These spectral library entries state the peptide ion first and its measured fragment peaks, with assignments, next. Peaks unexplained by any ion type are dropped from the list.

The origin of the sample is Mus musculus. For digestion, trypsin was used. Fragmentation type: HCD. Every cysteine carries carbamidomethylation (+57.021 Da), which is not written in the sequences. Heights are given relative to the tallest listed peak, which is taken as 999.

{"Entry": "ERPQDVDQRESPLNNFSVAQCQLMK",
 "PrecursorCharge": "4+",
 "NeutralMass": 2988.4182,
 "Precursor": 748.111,
 "mz": [120.08, 832.90, 878.42, 840.38, 889.92, 775.88, 147.11, 1064.52, 670.81, 679.33, 997.97, 626.29, 129.10, 130.09, 977.49, 289.10, 101.07, 807.38, 269.12, 881.41, 200.10, 661.81, 286.15, 159.11, 880.92, 402.18, 278.15, 104.05, 823.89, 417.15, 790.36, 642.64, 391.24, 229.09, 258.14, 187.11, 133.04, 325.19, 1006.97, 519.29, 963.46, 825.42, 488.19],
 "intensity": [999, 516, 487, 446, 369, 342, 298, 279, 246, 215, 193, 192, 184, 181, 180, 179, 172, 171, 158, 138, 134, 119, 110, 108, 105, 101, 99, 89, 84, 83, 75, 74, 71, 69, 63, 61, 60, 60, 54, 36, 35, 34, 34],
 "label": ["immonium F", "b14^2+", "y7", "b7", "b15^2+", "b13^2+", "y1", "y9", "b11^2+", "y5", "b17-18^2+", "b5", "y1-18", "y1-17", "y8", "internal QC", "immonium Q", "y6", "b2-17", "b15-17^2+", "internal AQ", "b11-18^2+", "b2", "internal SV-28", "b15-18^2+", "internal CQL", "y2", "immonium M", "b14-18^2+", "internal QCQ", "y6-17", "b16^3+", "y3", "internal NN", "internal SVA", "internal SV", "immonium C(cam)", "internal PLN", "b17^2+", "y4", "b16^2+", "y14^2+", "internal AQCQ"]}
How sure: very high

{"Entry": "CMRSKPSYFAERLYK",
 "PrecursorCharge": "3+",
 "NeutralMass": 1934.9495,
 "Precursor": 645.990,
 "mz": [926.51, 779.44, 663.31, 136.08, 129.10, 120.08, 130.09, 147.11, 216.08, 157.10, 133.04, 1089.57, 708.40, 757.36, 185.09, 448.18, 535.21, 380.68, 579.36, 167.08, 829.38, 1176.61, 431.15, 762.41, 264.08, 310.18, 357.19, 909.49, 330.14, 496.73, 292.08, 371.68, 813.90, 332.16, 504.26, 348.16, 463.76, 112.09, 640.32],
 "intensity": [999, 981, 938, 930, 704, 518, 467, 457, 337, 248, 242, 241, 231, 205, 204, 197, 189, 168, 163, 147, 146, 139, 130, 130, 130, 125, 122, 116, 115, 107, 102, 100, 100, 94, 90, 89, 88, 86, 85],
 "label": ["y7", "y6", "b5", "immonium Y", "y1-18", "immonium F", "y1-17", "y1", "b3-17^2+", "internal PS-28", "a1", "y8", "y5", "b12^2+", "internal PS", "b3", "b4", "b6^2+", "y4", "internal PS-18", "b7-18", "y9", "b3-17", "y6-17", "a2", "y2", "internal AER", "y7-17", "internal PSY-18", "b8-18^2+", "b2", "b6-18^2+", "b13^2+", "b5^2+", "internal FAER", "internal PSY", "y7^2+", "immonium R-17", "prec-17^3+"]}
How sure: very high

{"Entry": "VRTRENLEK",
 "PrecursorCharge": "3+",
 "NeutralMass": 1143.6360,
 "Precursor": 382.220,
 "mz": [378.71, 129.10, 130.09, 147.11, 102.06, 739.39, 499.77, 239.15, 321.69, 370.20, 435.25, 258.14, 625.34, 257.17, 496.30, 256.18, 852.47, 514.78, 501.24, 112.09],
 "intensity": [999, 936, 754, 409, 308, 278, 252, 190, 173, 167, 138, 100, 96, 89, 72, 61, 61, 45, 32, 31],
 "label": ["b6^2+", "y1-18", "y1-17", "y1", "immonium E", "b6-17", "b8^2+", "b2-17", "b5^2+", "b6-17^2+", "b7^2+", "y2-18", "b5-17", "b4^2+", "b4-17", "b2", "b7-17", "y8-17^2+", "internal TREN", "immonium R-17"]}
How sure: very high

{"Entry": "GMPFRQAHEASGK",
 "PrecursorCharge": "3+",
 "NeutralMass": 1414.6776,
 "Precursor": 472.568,
 "mz": [129.10, 161.07, 147.11, 130.09, 614.32, 291.17, 110.07, 409.88, 204.13, 362.20, 737.38, 491.25, 600.33, 102.06, 189.07, 186.12, 401.23, 628.30, 529.29, 605.81, 112.09, 120.08, 104.05, 314.66, 605.31, 788.39, 344.19],
 "intensity": [999, 782, 667, 658, 568, 446, 439, 381, 318, 305, 301, 254, 215, 171, 151, 147, 141, 90, 86, 85, 82, 78, 77, 72, 71, 60, 58],
 "label": ["y1-18", "a2", "y1", "y1-17", "y11^2+", "y3", "immonium H", "y11^3+", "y2", "y4", "internal PFRQAH", "y5", "internal PFRQA", "immonium E", "b2", "y2-18", "internal PFR", "y6", "internal PFRQ", "y11-17^2+", "immonium R-17", "immonium F", "immonium M", "y6^2+", "y11-18^2+", "b7", "y4-18"]}
How sure: very high